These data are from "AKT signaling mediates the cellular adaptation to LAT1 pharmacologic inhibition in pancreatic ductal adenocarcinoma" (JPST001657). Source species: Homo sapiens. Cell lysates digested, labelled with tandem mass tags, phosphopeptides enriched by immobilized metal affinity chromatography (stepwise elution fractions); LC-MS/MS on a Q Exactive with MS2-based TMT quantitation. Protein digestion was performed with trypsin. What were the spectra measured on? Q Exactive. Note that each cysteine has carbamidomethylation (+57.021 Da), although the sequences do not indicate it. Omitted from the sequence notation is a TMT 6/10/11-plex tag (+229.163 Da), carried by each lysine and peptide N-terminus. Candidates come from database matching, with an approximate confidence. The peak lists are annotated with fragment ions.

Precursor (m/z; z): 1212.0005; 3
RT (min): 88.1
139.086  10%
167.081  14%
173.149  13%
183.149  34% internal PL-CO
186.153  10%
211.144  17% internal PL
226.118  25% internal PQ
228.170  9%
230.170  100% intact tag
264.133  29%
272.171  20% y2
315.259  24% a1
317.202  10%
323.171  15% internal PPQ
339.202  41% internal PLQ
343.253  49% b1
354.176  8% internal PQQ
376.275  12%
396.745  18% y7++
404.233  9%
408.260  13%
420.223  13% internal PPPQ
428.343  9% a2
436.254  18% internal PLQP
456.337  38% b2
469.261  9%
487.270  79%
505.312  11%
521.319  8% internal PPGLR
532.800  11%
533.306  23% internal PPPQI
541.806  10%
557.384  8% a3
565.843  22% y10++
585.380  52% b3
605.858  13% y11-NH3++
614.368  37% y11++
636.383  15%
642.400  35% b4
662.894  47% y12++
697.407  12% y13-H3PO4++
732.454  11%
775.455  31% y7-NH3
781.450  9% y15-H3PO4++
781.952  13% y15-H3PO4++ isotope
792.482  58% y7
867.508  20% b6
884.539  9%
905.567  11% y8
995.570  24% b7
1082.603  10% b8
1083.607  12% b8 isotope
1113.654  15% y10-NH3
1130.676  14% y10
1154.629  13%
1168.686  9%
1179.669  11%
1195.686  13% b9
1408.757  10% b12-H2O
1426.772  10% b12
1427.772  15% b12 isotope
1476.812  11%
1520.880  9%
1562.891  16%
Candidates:
1. ILEGPQQSLSGSPLQPIPAS(+79.97)PPPQIPPGLRPR	secure
Monoisotopic mass: 3632.9647 Da
Precursor mass error: +4.1 ppm
Cleavages seen: 15 of 31
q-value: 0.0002
Observed mass: 3632.980 Da